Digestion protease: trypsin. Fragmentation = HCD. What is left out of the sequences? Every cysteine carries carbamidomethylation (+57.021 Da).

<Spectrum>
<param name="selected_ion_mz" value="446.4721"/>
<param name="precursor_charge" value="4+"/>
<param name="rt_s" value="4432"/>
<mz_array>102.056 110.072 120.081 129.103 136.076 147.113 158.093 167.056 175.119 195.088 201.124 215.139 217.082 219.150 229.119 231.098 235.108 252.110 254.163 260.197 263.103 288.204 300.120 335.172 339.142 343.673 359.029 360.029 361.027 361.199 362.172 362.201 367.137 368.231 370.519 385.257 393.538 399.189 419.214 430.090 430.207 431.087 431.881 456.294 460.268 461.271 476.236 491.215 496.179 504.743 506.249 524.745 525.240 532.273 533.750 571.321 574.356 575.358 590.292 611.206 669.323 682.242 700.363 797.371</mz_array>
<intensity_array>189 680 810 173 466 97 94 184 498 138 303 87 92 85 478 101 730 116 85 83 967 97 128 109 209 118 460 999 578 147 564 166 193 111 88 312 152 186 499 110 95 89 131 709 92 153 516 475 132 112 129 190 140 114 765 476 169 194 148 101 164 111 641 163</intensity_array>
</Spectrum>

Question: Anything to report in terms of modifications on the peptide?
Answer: No, none to report.

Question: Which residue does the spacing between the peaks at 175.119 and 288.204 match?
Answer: The peaks are 113.085 apart, matching leucine or isoleucine (L/I) with residue mass 113.084.

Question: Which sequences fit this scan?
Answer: DFVEILDGGHEDAPLR
Assignment confidence: 0.99

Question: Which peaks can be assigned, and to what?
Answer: 175.12 [y1] | 288.20 [y2] | 385.26 [y3] | 456.29 [y4] | 571.32 [y5] | 700.36 [y6] | 419.21 [y7++] | 476.24 [y9++] | 533.75 [y10++] | 590.29 [y11++] | 263.10 [b2] | 362.17 [b3] | 491.22 [b4] | 158.09 [y1-NH3] | 368.23 [y3-NH3] | 524.75 [y10-H2O++] | 525.24 [y10-NH3++] | 235.11 [a2] | 195.09 [int(GH)] | 201.12 [int(VE-CO)] | 229.12 [int(VE)] | 252.11 [int(GGH)] | 367.14 [int(DGGH)] | 102.06 [E immonium] | 110.07 [H immonium] | 120.08 [F immonium]

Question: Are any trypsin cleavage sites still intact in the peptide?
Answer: None were missed.

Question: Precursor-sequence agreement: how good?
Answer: The m/z should be 446.4719 in theory, so the error is +0.5 ppm.

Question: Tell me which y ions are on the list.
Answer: y1, y2, y3, y4, y5, y6, y7, y9, y10 and y11.